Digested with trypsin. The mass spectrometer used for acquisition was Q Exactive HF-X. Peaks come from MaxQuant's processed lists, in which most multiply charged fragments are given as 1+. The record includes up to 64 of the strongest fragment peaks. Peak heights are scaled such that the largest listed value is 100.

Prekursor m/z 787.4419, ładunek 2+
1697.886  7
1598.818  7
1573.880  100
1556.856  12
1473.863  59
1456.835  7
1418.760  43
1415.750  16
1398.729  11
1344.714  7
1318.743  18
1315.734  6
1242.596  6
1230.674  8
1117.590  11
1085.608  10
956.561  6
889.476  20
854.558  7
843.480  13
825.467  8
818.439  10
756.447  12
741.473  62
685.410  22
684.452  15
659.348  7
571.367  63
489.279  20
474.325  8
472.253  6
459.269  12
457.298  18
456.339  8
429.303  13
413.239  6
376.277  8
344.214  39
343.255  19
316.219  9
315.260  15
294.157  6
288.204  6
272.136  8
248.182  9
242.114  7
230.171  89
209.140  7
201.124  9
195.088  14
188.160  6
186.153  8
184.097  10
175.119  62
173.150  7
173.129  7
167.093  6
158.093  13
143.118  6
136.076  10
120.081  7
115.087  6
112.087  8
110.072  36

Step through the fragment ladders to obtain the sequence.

Neutral precursor mass: 1572.869 Da, from m/z 787.4419 at charge 2+.

In the y series, reading runs from the C-terminus and begins at water plus a proton (19.018):
y1 175.119: +156.101 = R
y2 288.204: +113.085 = L/I
y4 489.279: +201.075 = a gap that may be N + S (this step gives no order)
y 818.439: +329.160 = an unread stretch
y 889.476: +71.037 = A
y 1117.590: +228.114 = a gap that may be D + L/I, or E + V (this step gives no order)
y 1230.674: +113.084 = L/I
Beyond the last y ion, up to the whole peptide (MH+): 343.20 = N with the terminal +229.16

b series, N-terminal residue first, counted from a proton (1.007):
b1 344.214: +343.207 = N with the terminal +229.16
b2 457.298: +113.084 = L/I
b 685.410: +228.112 = a gap that may be D + L/I, or E + V, or M + P (this step gives no order)
b 756.447: +71.037 = A
b 843.480: +87.033 = S
b 956.561: +113.081 = L/I
b 1085.608: +129.047 = E

From these steps alone: (+229.16)-NL(228.112 Da)ASLE(201.075 Da)LR. Leu and Ile weigh the same, so both are written L.

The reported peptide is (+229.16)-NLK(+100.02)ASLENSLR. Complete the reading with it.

228.112 Da is K(+100.02), whose residues add up to 228.111.
201.075 Da is NS, whose residues add up to 201.075.
Total: 1572.867 Da calculated, 1572.869 Da from the precursor.

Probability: 0.90
Labelled peaks: 112.087 is Imm-R-NH3, 158.093 is y1-NH3+, 175.119 is y1+, 230.171 is whole tag, 288.204 is y2+, 316.219 is a1+, 344.214 is b1+, 413.239 is b5-H2O++, 429.303 is a2+, 457.298 is b2+, 472.253 is y4-NH3+, 489.279 is y4+, 685.410 is b3+, 756.447 is b4+, 818.439 is y7+, 825.467 is b5-H2O+, 843.480 is b5+, 889.476 is y8+, 956.561 is b6+, 1085.608 is b7+, 1117.590 is y9+, 1230.674 is y10+, 1573.880 is precursor+